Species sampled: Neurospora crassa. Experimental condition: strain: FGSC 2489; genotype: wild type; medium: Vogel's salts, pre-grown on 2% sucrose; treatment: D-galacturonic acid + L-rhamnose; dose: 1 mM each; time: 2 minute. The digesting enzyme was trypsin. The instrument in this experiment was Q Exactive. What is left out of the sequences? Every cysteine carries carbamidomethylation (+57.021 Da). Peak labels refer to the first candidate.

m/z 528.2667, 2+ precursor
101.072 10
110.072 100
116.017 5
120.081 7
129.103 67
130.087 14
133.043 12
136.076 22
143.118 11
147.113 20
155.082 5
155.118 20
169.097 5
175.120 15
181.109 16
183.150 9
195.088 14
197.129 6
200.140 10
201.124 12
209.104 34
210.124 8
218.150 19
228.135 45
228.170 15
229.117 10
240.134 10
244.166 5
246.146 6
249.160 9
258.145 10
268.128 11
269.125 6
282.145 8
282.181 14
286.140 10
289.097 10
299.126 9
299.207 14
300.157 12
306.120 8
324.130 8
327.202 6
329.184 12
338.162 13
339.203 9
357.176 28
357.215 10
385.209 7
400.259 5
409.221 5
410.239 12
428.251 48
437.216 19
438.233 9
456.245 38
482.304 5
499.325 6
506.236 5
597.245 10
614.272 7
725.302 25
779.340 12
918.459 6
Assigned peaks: {"imm H": 110.07, "y1-H2O+": 129.10, "b6+": 725.30, "y1+": 147.11, "b4+": 437.22, "y2+": 218.15, "y1-NH3+": 130.09, "b2+": 195.09, "y2-NH3+": 201.12, "int. GEI": 300.16, "imm C(cam)": 133.04, "b5+": 597.25, "y2-H2O+": 200.14, "imm Q": 101.07, "b5++": 299.13, "int. GEI-H2O": 282.15, "b3-H2O+": 306.12, "b3+": 324.13, "a4+": 409.22}
Peptide call: HGEICQIAK
Confidence in the match: 99%
Modified residues: only the fixed ones | Mass error: -3.9 ppm | Explained intensity: 40% | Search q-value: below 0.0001 | Source protein: Exosome complex component RRP45 (NCU00334, Q7RZN0) | Organism: Neurospora crassa